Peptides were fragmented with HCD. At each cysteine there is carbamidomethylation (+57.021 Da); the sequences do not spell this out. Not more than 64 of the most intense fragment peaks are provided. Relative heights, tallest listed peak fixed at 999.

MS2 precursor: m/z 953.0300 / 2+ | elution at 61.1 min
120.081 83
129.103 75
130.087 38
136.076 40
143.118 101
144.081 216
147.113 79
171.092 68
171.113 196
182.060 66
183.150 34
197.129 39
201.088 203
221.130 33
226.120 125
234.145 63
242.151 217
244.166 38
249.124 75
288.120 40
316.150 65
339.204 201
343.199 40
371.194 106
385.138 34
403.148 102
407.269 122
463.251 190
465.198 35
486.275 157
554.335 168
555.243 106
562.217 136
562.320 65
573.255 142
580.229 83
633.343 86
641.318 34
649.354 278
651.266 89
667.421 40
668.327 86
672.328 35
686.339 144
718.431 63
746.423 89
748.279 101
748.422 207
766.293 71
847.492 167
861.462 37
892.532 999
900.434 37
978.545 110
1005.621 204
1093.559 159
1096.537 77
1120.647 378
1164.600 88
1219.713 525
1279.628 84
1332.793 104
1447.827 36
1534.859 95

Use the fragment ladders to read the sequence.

The precursor ion (m/z 953.0300, charge 2+) has a neutral mass of 1904.045 Da.

Take water plus a proton (19.018) as the start and read the y series from the C-terminus:
y1 147.113: +128.095 = K
y3 407.269: +260.156 = a gap (could be F + L/I, in either order)
y4 554.335: +147.066 = F
y5 667.421: +113.086 = L/I
y7 892.532: +225.111 = a gap (could be P + Q, in either order)
y8 1005.621: +113.089 = L/I
y9 1120.647: +115.026 = D
y10 1219.713: +99.066 = V
y11 1332.793: +113.080 = L/I
y12 1447.827: +115.034 = D
y13 1534.859: +87.032 = S
Mass difference, last y ion to MH+: 370.19 = a gap (residues unknown)

Start at 1.007 (a proton) and follow the b series from the N-terminus:
b2 171.113: +170.106 = a gap (could be A + V, or G + L/I, in either order)
b3 242.151: +71.038 = A
b4 371.194: +129.043 = E
b6 573.255: +202.061 = a gap (could be A + M, or D + S, in either order)
b7 686.339: +113.084 = L/I
b9 900.434: +214.095 = a gap (could be D + V, in either order)

So far the sequence reads <170.106>AESDLVDL<225.111>LF<260.156>K, with masses in place of the unread parts. Mass does not tell L from I, so L stands for either.

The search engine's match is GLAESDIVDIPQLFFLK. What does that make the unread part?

The gap of 170.106 is GL, calculated 170.106.
The gap of 225.111 is PQ, calculated 225.111.
The gap of 260.156 is FL, calculated 260.152.
Its calculated mass is 1904.030 Da, and the precursor gives 1904.045.

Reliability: confident, 99%
Labelled peaks:
mz,ion
120.08,imm. F
129.10,y1-H2O
130.09,y1-NH3
143.12,a2
147.11,y1
171.11,b2
201.09,int(AE)
226.12,int(PQ)
242.15,b3
288.12,int(AES)
316.15,int(SDI)
339.20,int(IPQ)
343.20,a4
371.19,b4
403.15,int(AESD)
407.27,y3
486.28,int(PQLF)
554.34,y4
555.24,b6-H2O
573.26,b6
633.34,int(PQLFF)
667.42,y5
668.33,b7-H2O
686.34,b7
746.42,int(PQLFFL)
892.53,y7
900.43,b9
1005.62,y8
1120.65,y9
1219.71,y10
1332.79,y11
1447.83,y12
1534.86,y13